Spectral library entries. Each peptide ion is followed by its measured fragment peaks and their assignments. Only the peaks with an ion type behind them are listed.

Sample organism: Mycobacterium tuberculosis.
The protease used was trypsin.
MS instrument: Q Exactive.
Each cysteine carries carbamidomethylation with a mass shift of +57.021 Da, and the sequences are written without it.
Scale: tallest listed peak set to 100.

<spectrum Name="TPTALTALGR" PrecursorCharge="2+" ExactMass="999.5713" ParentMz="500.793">
<masses>171.113 175.118 199.108 517.308 630.384 701.430 802.462</masses>
<heights>97 79 49 77 80 100 97</heights>
<label>"a2" "y1" "b2" "y5" "y6" "y7" "y8"</label>
</spectrum>
Confidence in the match: 99%

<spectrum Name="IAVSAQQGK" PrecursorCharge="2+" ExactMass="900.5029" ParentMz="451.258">
<masses>157.133 185.128 332.192 618.309 717.393 788.422</masses>
<heights>69 100 33 72 65 33</heights>
<label>"a2" "b2" "y3" "y6" "y7" "y8"</label>
</spectrum>
Confidence in the match: 99%